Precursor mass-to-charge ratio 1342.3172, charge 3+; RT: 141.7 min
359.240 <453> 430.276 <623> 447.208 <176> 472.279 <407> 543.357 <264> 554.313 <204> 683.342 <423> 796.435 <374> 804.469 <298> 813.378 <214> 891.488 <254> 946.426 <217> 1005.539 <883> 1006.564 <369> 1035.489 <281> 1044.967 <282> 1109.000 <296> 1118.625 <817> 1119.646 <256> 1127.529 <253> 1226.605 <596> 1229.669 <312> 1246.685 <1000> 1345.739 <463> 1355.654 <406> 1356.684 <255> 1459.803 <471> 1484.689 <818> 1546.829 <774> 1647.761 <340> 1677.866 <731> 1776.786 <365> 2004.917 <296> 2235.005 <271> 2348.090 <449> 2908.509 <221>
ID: HGVFLELSEDVEEYEDLTEIMSNVQLNSNFLALAR
Match confidence: 99%
Chemical formula: C177H274N44O61S; Error: -2.8 ppm; Explained intensity: 84%; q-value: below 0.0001; Precursor neutral mass: 4023.930 Da; Order not shown by the fragments: H1-L5, S8-D10, T18-E19, N29-F30, L33-R35
What each peak is:
359.240,y3
430.276,y4
543.357,y5
804.469,y7
891.488,y8
1005.539,y9
1118.625,y10
1246.685,y11
1345.739,y12
1459.803,y13
1546.829,y14
1677.866,y15
554.313,b5
683.342,b6
796.435,b7
1127.529,b10
1226.605,b11
1355.654,b12
1484.689,b13
1647.761,b14
1776.786,b15
946.426,b16(2+)
2004.917,b17
2235.005,b19
2348.090,b20
1229.669,y11-NH3
1109.000,b19-H2O(2+)

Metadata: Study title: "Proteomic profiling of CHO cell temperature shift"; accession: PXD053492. organism=Cricetulus griseus. Recorded for this sample: strain: CHO-K1 (monoclonal antibody producing); material: cells; medium: SFM-II; treatment: temperature shift to 31 °C. Protease: trypsin. Peptides were fragmented with HCD and the spectra were recorded on Orbitrap Eclipse.